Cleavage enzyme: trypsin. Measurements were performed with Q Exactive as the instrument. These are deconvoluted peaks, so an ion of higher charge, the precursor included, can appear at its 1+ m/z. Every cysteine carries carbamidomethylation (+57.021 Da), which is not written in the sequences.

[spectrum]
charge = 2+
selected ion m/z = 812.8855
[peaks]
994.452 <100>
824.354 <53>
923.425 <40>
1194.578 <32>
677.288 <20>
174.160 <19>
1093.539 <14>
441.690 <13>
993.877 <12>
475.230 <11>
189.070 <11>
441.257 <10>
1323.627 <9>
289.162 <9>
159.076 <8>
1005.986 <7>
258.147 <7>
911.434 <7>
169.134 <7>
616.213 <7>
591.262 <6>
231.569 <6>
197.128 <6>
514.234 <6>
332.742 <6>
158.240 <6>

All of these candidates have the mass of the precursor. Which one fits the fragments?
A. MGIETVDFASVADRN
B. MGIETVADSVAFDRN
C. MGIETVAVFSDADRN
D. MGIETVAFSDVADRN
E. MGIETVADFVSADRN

Option C. Series b and y, matched ions: 7 for A, 7 for B, 10 for C, 8 for D and 8 for E.

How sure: 0.99
Ions assigned:
189.070,b2
289.162,y2
475.230,y4
514.234,b5-H2O
677.288,y6
824.354,y7
923.425,y8
994.452,y9
1093.539,y10
1194.578,y11
1323.627,y12